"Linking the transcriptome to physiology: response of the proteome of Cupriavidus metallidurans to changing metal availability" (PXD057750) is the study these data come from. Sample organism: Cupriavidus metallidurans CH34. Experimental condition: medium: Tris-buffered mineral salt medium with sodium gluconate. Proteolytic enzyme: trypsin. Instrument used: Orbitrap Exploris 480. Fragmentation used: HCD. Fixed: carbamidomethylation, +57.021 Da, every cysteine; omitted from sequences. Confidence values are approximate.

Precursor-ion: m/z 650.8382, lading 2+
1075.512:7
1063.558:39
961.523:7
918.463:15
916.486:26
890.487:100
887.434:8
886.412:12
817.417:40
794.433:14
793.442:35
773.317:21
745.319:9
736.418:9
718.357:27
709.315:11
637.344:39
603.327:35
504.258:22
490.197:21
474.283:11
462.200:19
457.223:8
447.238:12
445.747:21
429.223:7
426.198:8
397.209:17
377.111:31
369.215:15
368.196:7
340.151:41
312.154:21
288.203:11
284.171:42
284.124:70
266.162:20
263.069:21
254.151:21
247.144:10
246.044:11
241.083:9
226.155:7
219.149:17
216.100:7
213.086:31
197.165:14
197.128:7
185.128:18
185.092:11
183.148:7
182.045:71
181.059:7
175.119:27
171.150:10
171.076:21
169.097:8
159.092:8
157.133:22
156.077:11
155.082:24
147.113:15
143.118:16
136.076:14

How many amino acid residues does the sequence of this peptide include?
A total of 11 residues.

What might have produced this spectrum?
[Gln->pyro-Glu]-QEVAPGVYWLR
ID confidence: 99%
Other candidates: none

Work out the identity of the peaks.
890.487 -> y7, 340.151 -> b3, 637.344 -> y4, 793.442 -> y6, 213.086 -> a2, 175.119 -> y1, 445.747 -> y7^2, 254.151 -> internal PGV, 312.154 -> a3, 397.209 -> internal EVAP, 136.076 -> Imm-Y, 288.203 -> y2, 474.283 -> y3, 241.083 -> b2, 736.418 -> y5, 159.092 -> Imm-W, 961.523 -> y8
Likely interfering peptide: DM[Oxidation]GGIPDAIFVVDVGYHK/3 at m/z 650.32, with 147.113 -> y1, 263.069 -> b2, 284.171 -> y2, 377.111 -> b4, 447.238 -> y3, 490.197 -> b5, 504.258 -> y4, 603.327 -> y5, 718.357 -> y6, 773.317 -> b8, 817.417 -> y7, 916.486 -> y8, 1063.558 -> y9